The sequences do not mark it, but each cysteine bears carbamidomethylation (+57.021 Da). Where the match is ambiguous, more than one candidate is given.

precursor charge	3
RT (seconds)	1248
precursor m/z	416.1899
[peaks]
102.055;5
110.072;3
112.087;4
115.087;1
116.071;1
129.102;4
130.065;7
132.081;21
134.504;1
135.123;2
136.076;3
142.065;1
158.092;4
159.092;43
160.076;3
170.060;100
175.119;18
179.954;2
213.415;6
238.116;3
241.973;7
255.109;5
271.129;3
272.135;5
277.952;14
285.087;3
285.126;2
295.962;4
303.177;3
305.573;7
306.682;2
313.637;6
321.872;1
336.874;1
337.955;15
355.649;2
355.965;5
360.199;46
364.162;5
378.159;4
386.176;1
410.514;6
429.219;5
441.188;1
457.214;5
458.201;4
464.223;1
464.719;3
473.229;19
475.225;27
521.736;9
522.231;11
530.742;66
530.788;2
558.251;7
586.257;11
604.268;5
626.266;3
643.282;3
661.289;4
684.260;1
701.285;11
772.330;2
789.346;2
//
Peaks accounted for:
mz,ion
102.055,immonium E
112.087,immonium R-NH3
158.092,y1-NH3
159.092,immonium W
175.119,y1
238.116,y4++
272.135,int(DR)
285.126,b4-NH3++
303.177,y2
313.637,b5-NH3++
360.199,y3
378.159,b6-NH3++
386.176,y7-H2O++
410.514,p-NH3+++
441.188,b3-NH3
457.214,y4-H2O
458.201,y4-NH3
464.223,y8-H2O++
464.719,y8-NH3++
473.229,y8++
475.225,y4
521.736,y9-H2O++
522.231,y9-NH3++
530.742,y9++
586.257,y5-H2O
604.268,y5
626.266,b5-NH3
643.282,y6-H2O
661.289,y6
772.330,b6
789.346,y7
First choice: WDRQGEDGQR
Probability: 99%
Formula: C50H75N19O19 | Matched intensity: 56% | Bond coverage: 9 of 9 | Source protein: Fibronectin (Fn1, Q3UGY5) | Species: Mus musculus | Precursor neutral mass: 1245.548 Da

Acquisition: Origin (species): Mus musculus. Conditions of this sample: treatment: pulsed SILAC heavy lysine diet. Protein cleavage by trypsin. The fragments were produced by HCD.